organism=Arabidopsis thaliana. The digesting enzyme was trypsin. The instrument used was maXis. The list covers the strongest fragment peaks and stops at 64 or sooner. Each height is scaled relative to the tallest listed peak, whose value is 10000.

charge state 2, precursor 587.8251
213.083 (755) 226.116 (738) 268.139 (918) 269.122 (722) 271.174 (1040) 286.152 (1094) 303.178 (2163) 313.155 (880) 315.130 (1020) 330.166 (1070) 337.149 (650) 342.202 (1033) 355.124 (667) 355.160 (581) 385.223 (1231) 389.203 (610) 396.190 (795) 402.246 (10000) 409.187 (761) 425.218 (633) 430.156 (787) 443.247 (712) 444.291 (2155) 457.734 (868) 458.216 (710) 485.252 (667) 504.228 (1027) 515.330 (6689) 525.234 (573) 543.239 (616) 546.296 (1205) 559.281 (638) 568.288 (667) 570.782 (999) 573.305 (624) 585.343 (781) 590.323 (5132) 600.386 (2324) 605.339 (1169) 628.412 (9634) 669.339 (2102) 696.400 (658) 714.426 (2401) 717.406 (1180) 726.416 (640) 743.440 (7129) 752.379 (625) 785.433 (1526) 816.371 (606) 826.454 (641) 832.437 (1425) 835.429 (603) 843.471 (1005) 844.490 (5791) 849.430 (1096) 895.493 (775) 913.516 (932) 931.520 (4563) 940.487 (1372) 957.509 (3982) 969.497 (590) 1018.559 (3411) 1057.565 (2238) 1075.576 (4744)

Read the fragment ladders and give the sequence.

Precursor: m/z 587.8251; charge: 2+; neutral mass: 1173.636 Da.

Take water plus a proton (19.018) as the start and read the y series from the C-terminus:
y2 303.178: +284.160 = a gap (could be Q + R, in either order)
y3 402.246: +99.068 = V
y4 515.330: +113.084 = L/I
y5 628.412: +113.082 = L/I
y6 743.440: +115.028 = D
y7 844.490: +101.050 = T
y8 931.520: +87.030 = S
y9 1018.559: +87.039 = S
y10 1075.576: +57.017 = G
From the final y ion to the full peptide (MH+): 99.07 = V

The steps fix VGSSTDLLV<284.160>, where a mass stands for residues that they leave open. Leu and Ile weigh the same, so both are written L.

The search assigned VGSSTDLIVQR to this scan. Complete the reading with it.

284.160 = QR (calculated 284.160)
The whole peptide comes to 1173.635 Da, against 1173.636 measured.

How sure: almost certain, 99%
Matched peaks:
  402.246 y3
  628.412 y5
  743.440 y6
  515.330 y4
  844.490 y7
  1075.576 y10
  931.520 y8
  1018.559 y9
  1057.565 y10-H2O
  303.178 y2
  385.223 y3-NH3
  286.152 y2-NH3
  330.166 internal TDL
  342.202 internal DLI
  913.516 y8-H2O
  313.155 b4-H2O
  226.116 b3-H2O
  443.247 internal TDLI
  726.416 y6-NH3